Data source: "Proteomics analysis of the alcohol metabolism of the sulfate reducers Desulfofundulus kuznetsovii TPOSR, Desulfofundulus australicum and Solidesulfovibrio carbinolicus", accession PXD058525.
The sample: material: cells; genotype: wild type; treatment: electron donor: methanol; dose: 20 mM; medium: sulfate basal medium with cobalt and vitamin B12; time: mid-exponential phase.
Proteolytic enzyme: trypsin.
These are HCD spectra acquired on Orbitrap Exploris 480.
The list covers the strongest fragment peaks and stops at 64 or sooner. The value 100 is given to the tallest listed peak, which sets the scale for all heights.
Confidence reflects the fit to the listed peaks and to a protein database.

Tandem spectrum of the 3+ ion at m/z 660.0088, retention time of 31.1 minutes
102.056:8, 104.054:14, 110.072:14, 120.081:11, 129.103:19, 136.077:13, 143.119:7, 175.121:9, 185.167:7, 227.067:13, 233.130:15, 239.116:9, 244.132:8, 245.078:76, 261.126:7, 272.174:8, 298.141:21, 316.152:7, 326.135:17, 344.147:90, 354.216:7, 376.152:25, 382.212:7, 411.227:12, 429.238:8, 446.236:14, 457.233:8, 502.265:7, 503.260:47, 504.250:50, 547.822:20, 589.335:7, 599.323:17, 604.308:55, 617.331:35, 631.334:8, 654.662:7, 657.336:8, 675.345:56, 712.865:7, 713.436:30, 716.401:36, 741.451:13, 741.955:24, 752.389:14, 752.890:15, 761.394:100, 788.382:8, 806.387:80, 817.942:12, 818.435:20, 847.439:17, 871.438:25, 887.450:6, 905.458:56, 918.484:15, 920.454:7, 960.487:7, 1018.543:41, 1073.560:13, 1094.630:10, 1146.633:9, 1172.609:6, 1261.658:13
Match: EDVIPYDKLVMATGSSPR (confident, 99%)
Elemental formula: C86H140N22O29S
Precursor error: +8.5 ppm
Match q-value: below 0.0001
Residues whose order the peaks leave open: E1-D2
What each peak is: 102.056 a1, 104.054 Imm-M, 136.077 Imm-Y, 175.121 y1, 227.067 b2-18, 233.130 internal PY-28, 244.132 internal DK, 245.078 b2, 261.126 internal PY, 272.174 y2, 316.152 a3, 326.135 b3-18, 344.147 b3, 376.152 internal PYD, 429.238 a4, 446.236 y4, 457.233 b4, 503.260 y5, 504.250 internal PYDK, 604.308 y6, 617.331 internal PYDKL, 631.334 y12^2+, 657.336 y7-18, 675.345 y7, 712.865 y13^2+, 716.401 internal PYDKLV, 752.389 y14-18^2+, 752.890 y14-17^2+, 761.394 y14^2+, 788.382 y8-18, 806.387 y8, 817.942 y15^2+, 887.450 y9-18, 905.458 y9, 960.487 b8, 1018.543 y10, 1073.560 b9, 1146.633 y11, 1172.609 b10, 1261.658 y12